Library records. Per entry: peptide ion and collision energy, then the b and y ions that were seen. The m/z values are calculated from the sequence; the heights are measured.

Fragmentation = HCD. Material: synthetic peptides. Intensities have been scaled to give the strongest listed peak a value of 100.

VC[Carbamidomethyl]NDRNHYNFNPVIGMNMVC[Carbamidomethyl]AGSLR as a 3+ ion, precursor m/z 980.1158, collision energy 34
1) 175.119:45 = y1
2) 260.106:7 = b2
3) 288.203:13 = y2
4) 448.693:10 = b7++
5) 530.225:10 = b8++
6) 587.246:40 = b9++
7) 645.277:13 = b5
8) 660.781:12 = b10++
9) 663.324:18 = y6
10) 717.802:76 = b11++
11) 762.393:11 = y7
12) 766.328:28 = b12++
13) 815.863:13 = b13++
14) 896.379:21 = b7
15) 1007.476:81 = y9
16) 1023.457:31 = b17++
17) 1059.443:11 = b8
18) 1138.511:14 = b19++
19) 1138.517:14 = y10
20) 1195.538:100 = y11
21) 1308.622:64 = y12
22) 1407.691:15 = y13
23) 1434.597:15 = b11
24) 1504.743:41 = y14

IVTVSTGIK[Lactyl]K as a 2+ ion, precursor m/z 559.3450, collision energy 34
1) 147.113:18 = y1
2) 213.160:3 = b2
3) 314.207:32 = b3
4) 347.229:2 = y2
5) 402.745:3 = y7++
6) 460.313:4 = y3
7) 502.803:32 = y9++
8) 517.334:15 = y4
9) 658.377:5 = b7
10) 804.483:100 = y7
11) 1004.599:19 = y9

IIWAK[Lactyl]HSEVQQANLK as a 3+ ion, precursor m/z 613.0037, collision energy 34
1) 147.113:33 = y1
2) 227.175:40 = b2
3) 260.197:27 = y2
4) 351.201:2 = y6++
5) 374.240:28 = y3
6) 413.255:4 = b3
7) 445.277:29 = y4
8) 484.292:2 = b4
9) 573.336:26 = y5
10) 577.302:45 = y10++
11) 677.360:45 = y11++
12) 701.394:26 = y6
13) 712.878:33 = y12++
14) 789.407:2 = b13++
15) 800.462:26 = y7
16) 805.918:100 = y13++
17) 862.460:15 = y14++
18) 929.505:21 = y8
19) 1016.537:83 = y9
20) 1153.596:71 = y10
21) 1353.712:9 = y11
22) 1424.749:7 = y12

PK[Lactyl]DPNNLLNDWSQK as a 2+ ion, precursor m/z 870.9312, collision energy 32
1) 147.113:13 = y1
2) 275.171:4 = y2
3) 298.176:47 = b2
4) 362.203:13 = y3
5) 413.203:100 = b3
6) 426.217:10 = b7++
7) 482.759:2 = b8++
8) 510.256:1 = b4
9) 548.283:22 = y4
10) 597.293:1 = b10++
11) 616.307:2 = y10++
12) 624.299:6 = b5
13) 663.310:5 = y5
14) 664.833:2 = y11++
15) 738.342:8 = b6
16) 777.353:13 = y6
17) 822.405:3 = y13++
18) 851.426:10 = b7
19) 890.437:14 = y7
20) 964.510:2 = b8
21) 1003.521:8 = y8
22) 1078.553:2 = b9
23) 1117.564:7 = y9
24) 1193.580:4 = b10
25) 1231.607:2 = y10
26) 1328.659:42 = y11
27) 1443.686:22 = y12
28) 1466.691:1 = b12
29) 1643.802:1 = y13

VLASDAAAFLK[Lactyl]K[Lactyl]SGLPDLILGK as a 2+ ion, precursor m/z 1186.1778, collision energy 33
1) 147.113:88 = y1
2) 204.134:34 = y2
3) 213.160:39 = b2
4) 284.197:21 = b3
5) 317.218:43 = y3
6) 430.302:63 = y4
7) 628.330:20 = b7
8) 755.466:100 = y7
9) 925.572:32 = y9
10) 1159.636:21 = b11
11) 1744.026:34 = y15

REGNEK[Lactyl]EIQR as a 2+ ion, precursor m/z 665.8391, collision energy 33
1) 175.119:100 = y1
2) 286.151:22 = b2
3) 303.178:19 = y2
4) 373.214:6 = y5++
5) 393.691:6 = b6++
6) 416.262:53 = y3
7) 458.212:11 = b7++
8) 545.304:32 = y4
9) 578.783:4 = b9++
10) 586.258:14 = b5
11) 745.420:29 = y5
12) 786.374:9 = b6
13) 874.463:13 = y6
14) 915.417:39 = b7
15) 1028.501:21 = b8
16) 1156.559:20 = b9
17) 1174.570:7 = y9

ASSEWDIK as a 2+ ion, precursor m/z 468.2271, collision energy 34
1) 147.113:100 = y1
2) 159.076:47 = b2
3) 260.197:75 = y2
4) 375.224:18 = y3
5) 561.303:37 = y4
6) 690.346:29 = y5
7) 777.378:34 = y6
8) 864.410:23 = y7

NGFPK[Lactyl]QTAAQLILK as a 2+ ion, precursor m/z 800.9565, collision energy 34
1) 147.113:47 = y1
2) 172.072:80 = b2
3) 260.197:32 = y2
4) 319.140:98 = b3
5) 373.281:15 = y3
6) 486.365:10 = y4
7) 593.364:7 = y10++
8) 614.424:10 = y5
9) 616.309:5 = b5
10) 641.890:76 = y11++
11) 685.461:18 = y6
12) 744.367:6 = b6
13) 756.498:24 = y7
14) 857.545:42 = y8
15) 985.604:39 = y9
16) 1185.720:20 = y10
17) 1282.773:100 = y11